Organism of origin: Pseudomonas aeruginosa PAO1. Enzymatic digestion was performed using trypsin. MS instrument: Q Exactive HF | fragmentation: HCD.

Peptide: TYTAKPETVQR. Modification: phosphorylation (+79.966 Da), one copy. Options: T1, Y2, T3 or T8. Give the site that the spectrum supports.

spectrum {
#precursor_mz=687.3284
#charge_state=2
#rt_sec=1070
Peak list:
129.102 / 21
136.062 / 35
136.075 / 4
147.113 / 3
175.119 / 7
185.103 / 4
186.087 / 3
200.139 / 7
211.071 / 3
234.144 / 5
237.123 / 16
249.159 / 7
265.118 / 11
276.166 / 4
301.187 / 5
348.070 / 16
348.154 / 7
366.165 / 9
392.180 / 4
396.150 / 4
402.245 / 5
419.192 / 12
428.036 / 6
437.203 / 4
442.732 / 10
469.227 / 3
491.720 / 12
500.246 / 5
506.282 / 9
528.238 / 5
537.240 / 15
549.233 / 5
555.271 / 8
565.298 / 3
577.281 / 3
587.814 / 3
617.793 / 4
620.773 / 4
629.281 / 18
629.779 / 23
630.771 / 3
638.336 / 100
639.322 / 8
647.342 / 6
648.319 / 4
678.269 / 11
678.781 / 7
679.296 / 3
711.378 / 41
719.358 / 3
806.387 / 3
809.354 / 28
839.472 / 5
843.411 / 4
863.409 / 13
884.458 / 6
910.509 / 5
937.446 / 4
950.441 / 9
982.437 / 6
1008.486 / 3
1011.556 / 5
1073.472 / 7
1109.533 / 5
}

The site that agrees with b3+ at 366.165, b4+ at 437.203 and y6+ at 809.354 is T8 and not T3. Putting the modification on T8 matches b2+ at 265.118, b3+ at 366.165 and y6+ at 809.354; putting it on Y2 does not. The modification must be on T8, not on T1, to fit b2+ at 265.118, b3+ at 366.165 and y6+ at 809.354. The modified residue is T8: TYTAKPET[Phospho]VQR.

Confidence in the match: 0.99
Annotation:
136.075	imm. Y
175.119	y1+
200.139	int. AK
237.123	a2+
265.118	b2+
301.187	int. TAK
348.154	b3-H2O+
366.165	b3+
402.245	y3+
419.192	b4-H2O+
437.203	b4+
469.227	y7++
506.282	y9-H3PO4++
555.271	y9++
565.298	b5+
587.814	y10-H3PO4++
638.336	precursor-H3PO4++
711.378	y6-H3PO4+
809.354	y6+
839.472	y7-H3PO4+
910.509	y8-H3PO4+
937.446	y7+
1008.486	y8+
1011.556	y9-H3PO4+
1109.533	y9+